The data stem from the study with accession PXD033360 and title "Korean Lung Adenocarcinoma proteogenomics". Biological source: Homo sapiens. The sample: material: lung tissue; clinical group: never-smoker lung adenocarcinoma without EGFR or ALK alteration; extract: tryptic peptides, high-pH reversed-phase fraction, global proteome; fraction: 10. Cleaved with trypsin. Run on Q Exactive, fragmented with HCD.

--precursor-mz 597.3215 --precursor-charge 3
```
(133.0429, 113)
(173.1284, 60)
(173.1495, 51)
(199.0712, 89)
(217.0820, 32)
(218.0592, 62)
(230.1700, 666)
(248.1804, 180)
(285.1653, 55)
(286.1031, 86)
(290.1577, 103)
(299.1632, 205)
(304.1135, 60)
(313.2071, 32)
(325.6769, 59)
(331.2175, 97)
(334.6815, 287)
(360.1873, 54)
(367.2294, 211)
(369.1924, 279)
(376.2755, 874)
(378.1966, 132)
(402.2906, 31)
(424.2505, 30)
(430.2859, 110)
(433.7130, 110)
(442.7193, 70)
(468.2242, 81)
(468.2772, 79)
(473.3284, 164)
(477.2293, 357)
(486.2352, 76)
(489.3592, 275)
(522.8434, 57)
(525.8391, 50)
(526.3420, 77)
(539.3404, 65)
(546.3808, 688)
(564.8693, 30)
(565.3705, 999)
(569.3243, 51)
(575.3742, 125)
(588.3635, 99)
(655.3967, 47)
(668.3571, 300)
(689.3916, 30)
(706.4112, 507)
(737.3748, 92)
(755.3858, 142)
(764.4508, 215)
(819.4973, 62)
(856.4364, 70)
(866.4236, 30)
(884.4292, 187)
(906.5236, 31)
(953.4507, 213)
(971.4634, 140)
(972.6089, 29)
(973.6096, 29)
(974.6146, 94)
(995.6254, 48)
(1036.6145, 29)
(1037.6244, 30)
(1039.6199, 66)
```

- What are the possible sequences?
  (+229.16)-HTEASESLC(+57.02)GLK(+229.16)
Probability: 0.99

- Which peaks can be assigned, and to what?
  376.2755 y1; 489.3592 y2; 546.3808 y3; 706.4112 y4; 819.4973 y5; 906.5236 y6; 367.2294 b1; 468.2772 b2; 299.1632 b3++; 668.3571 b4; 334.6815 b4++; 755.3858 b5; 378.1966 b5++; 884.4292 b6; 442.7193 b6++; 971.4634 b7; 486.2352 b7++; 689.3916 y4-NH3; 290.1577 b3-H2O++; 325.6769 b4-H2O++; 737.3748 b5-H2O; 369.1924 b5-H2O++; 866.4236 b6-H2O; 433.7130 b6-H2O++; 953.4507 b7-H2O; 477.2293 b7-H2O++; 569.3243 a3; 856.4364 a6; 199.0712 int. SE-H2O; 217.0820 int. SE; 218.0592 int. C(+57.02)G; 286.1031 int. SES-H2O; 304.1135 int. SES; 133.0429 Imm-C(cam); 230.1700 tag ion